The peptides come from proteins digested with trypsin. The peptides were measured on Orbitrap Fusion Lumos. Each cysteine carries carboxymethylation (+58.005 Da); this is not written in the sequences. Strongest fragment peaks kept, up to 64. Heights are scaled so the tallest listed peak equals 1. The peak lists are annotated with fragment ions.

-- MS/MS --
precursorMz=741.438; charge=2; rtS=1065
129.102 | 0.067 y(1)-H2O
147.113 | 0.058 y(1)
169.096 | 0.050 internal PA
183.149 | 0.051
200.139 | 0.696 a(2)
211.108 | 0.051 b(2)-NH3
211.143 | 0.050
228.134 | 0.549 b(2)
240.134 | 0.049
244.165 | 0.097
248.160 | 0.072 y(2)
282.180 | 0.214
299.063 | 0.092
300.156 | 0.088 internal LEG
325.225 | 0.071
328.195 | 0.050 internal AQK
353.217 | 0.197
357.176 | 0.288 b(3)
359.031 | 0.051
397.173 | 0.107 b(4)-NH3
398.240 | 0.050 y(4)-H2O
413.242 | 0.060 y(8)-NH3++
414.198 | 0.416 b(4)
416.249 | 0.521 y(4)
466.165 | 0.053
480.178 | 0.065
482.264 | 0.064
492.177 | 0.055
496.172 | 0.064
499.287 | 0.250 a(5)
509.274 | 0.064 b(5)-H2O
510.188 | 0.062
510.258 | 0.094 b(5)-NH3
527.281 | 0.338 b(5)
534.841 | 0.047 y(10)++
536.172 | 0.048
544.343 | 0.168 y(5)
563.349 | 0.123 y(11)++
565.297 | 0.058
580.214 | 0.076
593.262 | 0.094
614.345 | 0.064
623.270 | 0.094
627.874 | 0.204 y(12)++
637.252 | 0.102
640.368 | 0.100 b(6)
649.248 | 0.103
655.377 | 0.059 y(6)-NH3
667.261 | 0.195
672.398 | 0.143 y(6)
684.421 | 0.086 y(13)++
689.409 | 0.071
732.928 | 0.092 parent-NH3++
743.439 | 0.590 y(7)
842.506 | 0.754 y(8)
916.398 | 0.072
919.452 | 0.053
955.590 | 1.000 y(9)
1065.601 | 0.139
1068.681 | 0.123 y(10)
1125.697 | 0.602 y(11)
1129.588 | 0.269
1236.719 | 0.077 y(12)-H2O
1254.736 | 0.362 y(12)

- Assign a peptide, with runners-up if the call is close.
    NLEGIIVAQKPATK [near certain]

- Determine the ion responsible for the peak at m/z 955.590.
  m/z 955.590 = y(9); the last 9 residues (IVAQKPATK), charge 1+.

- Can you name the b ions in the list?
  b2, b3, b4, b5 and b6.

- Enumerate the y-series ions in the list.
  y1, y2, y4, y5, y6, y7, y8, y9, y10, y11, y12 and y13.